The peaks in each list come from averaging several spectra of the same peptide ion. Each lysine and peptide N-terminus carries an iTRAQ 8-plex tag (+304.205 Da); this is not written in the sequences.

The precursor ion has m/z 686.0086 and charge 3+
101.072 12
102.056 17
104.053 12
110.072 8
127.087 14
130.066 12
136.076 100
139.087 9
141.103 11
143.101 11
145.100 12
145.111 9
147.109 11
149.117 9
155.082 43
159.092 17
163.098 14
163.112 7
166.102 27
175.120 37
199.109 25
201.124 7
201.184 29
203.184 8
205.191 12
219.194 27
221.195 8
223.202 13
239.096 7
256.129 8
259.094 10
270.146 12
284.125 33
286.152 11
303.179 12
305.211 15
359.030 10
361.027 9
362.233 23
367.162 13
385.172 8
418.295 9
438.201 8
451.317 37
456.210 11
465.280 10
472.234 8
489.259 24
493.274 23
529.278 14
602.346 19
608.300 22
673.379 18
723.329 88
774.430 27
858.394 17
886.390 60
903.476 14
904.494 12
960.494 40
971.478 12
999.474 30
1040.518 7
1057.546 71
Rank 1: GMN[Deamidated]DYLPGETAIWQR
Probability: 99%
Explained intensity: 69% | Bonds covered: 14 of 14 | From protein: Histidine--tRNA ligase (hisS, P60906) | Organism: Escherichia coli | Residues whose order the peaks leave open: none
Annotation: y1 at 175.120 | y2 at 303.179 | y3 at 489.259 | y4 at 602.346 | y5 at 673.379 | y6 at 774.430 | y7 at 903.476 | y8 at 960.494 | y9 at 1057.546 | y9(2+) at 529.278 | b1 at 362.233 | b2 at 493.274 | b3 at 608.300 | b4 at 723.329 | b5 at 886.390 | b6 at 999.474 | y2-NH3 at 286.152 | y3-NH3 at 472.234 | y9-NH3 at 1040.518 | a2 at 465.280 | a5 at 858.394 | a6 at 971.478 | internal-PG-CO at 127.087 | internal-PG at 155.082 | internal-PGE at 284.125 | internal-PGET at 385.172 | internal-PGETA at 456.210 | imm(Q) at 101.072 | imm(E) at 102.056 | imm(M) at 104.053 | imm(Y) at 136.076 | imm(W) at 159.092 | cleaved tag at 305.211 | y7 iso1 at 904.494

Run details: organism=Escherichia coli. Peptides were fragmented with HCD.